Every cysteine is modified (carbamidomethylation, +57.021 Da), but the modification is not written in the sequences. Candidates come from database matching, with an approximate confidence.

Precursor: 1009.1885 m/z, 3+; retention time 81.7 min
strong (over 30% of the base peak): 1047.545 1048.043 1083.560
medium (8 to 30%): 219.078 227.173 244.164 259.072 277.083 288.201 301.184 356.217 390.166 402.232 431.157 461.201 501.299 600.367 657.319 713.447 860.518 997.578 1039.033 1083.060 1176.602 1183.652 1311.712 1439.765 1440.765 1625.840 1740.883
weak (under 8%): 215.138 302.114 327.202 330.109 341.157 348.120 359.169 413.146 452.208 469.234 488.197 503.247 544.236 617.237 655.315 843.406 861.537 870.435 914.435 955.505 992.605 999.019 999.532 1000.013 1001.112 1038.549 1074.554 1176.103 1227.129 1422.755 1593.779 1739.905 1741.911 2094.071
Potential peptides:
1. ILEM(ox)ATWAPSGLNWQQWHFLVVTGPK, probability 0.99
Mods: oxidation on M4; Elemental formula: C143H209N35O36S; Precursor error: +3.8 ppm; Cleavages seen: 21 of 25; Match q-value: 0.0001; Residues whose order the peaks leave open: A5-T6, G11-L12, P25-K26
Assignments: {"219.08": "M(ox)A internal", "227.17": "b2", "244.16": "y2", "259.07": "EM(ox)-H2O internal", "277.08": "EM(ox) internal", "301.18": "y3", "330.11": "EM(ox)A-H2O internal", "341.16": "ATW-H2O internal", "348.12": "EM(ox)A internal", "356.22": "b3", "359.17": "ATW internal", "390.17": "LEM(ox) internal", "402.23": "y4", "461.20": "LEM(ox)A internal", "469.23": "PSGLN internal", "501.30": "y5", "503.25": "b4", "600.37": "y6", "655.32": "PSGLNW internal", "657.32": "b6-H2O", "713.45": "y7", "843.41": "b7-H2O", "860.52": "y8", "870.44": "y14++", "914.44": "b8-H2O", "955.51": "y16++", "997.58": "y9", "999.02": "y17++", "1038.55": "y18-H2O++", "1039.03": "y18-NH3++", "1047.55": "y18++", "1048.04": "y18++ 13C", "1074.55": "y19-NH3++", "1083.06": "y19++", "1083.56": "y19++ 13C", "1176.10": "y20++", "1176.60": "y20++ 13C", "1183.65": "y10", "1311.71": "y11", "1422.76": "y12-NH3", "1439.77": "y12", "1440.77": "y12 13C", "1625.84": "y13", "1739.91": "y14", "2094.07": "y18"}

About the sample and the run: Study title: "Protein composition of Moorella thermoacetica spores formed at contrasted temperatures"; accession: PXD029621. The sample derives from Moorella thermoacetica ATCC 39073. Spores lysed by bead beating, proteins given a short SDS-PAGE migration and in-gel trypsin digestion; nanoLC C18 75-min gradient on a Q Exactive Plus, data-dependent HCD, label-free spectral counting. Experimental condition: strain: ATCC 39073; material: spores; treatment: sporulation at 55 °C; medium: meat liver agar; extract: total spore protein extract. Proteolysis: trypsin. Instrument and fragmentation method: Exactive Plus, HCD.